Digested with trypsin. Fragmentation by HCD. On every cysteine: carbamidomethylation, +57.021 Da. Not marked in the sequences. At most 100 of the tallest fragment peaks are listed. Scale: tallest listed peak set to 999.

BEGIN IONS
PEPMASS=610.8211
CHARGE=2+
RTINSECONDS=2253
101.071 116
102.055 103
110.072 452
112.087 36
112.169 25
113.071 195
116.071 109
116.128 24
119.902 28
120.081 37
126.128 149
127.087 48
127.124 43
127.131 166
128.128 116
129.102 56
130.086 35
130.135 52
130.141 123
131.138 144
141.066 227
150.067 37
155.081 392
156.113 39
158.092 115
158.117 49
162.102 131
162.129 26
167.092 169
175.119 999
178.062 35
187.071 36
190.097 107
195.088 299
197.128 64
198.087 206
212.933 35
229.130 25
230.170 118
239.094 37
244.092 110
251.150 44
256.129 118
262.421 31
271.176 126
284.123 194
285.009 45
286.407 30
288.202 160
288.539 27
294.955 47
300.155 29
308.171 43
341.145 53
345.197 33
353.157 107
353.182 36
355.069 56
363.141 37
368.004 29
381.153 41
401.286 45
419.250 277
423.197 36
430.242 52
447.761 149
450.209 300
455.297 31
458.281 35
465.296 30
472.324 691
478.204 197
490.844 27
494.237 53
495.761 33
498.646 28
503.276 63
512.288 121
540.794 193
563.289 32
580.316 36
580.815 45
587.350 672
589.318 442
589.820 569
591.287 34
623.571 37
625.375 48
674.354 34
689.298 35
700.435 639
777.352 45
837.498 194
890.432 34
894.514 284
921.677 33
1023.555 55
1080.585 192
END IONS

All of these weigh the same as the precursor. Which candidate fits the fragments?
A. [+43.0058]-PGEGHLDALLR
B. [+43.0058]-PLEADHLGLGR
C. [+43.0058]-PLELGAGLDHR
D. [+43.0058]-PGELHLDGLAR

Pick A, [+43.0058]-PGEGHLDALLR. Series b and y, matched ions: 15 for A, 4 for B, 4 for C and 9 for D.

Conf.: 0.99
Matched peaks:
ion	m/z
y1	175.119
y4	472.324
y5	587.350
y6	700.435
immonium H	110.072
internal GH	195.088
y8	894.514
y7++	419.250
b1	141.066
b2	198.087
a1	113.071
y7	837.498
y10++	540.794
y10	1080.585
internal GH-CO	167.092
y2	288.202
y8++	447.761
y2-NH3	271.176
y1-NH3	158.092
internal GEG	244.092
immonium E	102.055
y9-H2O++	503.276
y9	1023.555
y3	401.286
internal HL	251.150
internal GHL	308.171
internal GEGH	381.153
internal GE	187.071
immonium R-NH3	112.087
internal GHLD	423.197
y4-NH3	455.297
internal LDA	300.155